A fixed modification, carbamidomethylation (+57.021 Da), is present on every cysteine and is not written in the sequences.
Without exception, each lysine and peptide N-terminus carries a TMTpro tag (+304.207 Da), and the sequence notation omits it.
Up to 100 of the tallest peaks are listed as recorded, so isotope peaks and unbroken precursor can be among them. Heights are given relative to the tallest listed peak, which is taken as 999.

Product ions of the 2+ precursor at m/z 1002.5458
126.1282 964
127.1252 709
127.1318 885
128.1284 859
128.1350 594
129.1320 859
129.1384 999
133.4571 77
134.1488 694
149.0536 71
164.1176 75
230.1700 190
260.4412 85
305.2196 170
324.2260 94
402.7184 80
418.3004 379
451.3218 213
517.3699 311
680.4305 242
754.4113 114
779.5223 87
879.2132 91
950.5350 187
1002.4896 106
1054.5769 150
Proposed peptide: LVYVCDPVMGDK
Confidence: very strong, 99%
Could also be: none
PTMs: only the fixed ones
Elemental formula: C77[13C]14H148N16[15N]4O25S2
Precursor mass error: +2.7 ppm
Matched intensity: 86%
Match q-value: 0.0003
Organism: Mus musculus
Measured neutral mass: 2003.077 Da
Ion assignments: 126.1282: reporter; 127.1252: reporter; 127.1318: reporter; 128.1284: reporter; 128.1350: reporter; 129.1320: reporter; 129.1384: reporter; 134.1488: reporter; 418.3004: b1; 451.3218: y1; 517.3699: b2; 680.4305: b3; 754.4113: y4; 950.5350: y6

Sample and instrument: The biological source of the sample is Mus musculus. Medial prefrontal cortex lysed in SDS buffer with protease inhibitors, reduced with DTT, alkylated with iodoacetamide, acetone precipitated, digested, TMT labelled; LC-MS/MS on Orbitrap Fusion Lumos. Experimental condition: material: medial prefrontal cortex. The peptides come from proteins digested with trypsin. The mass spectrometer was Orbitrap Fusion Lumos.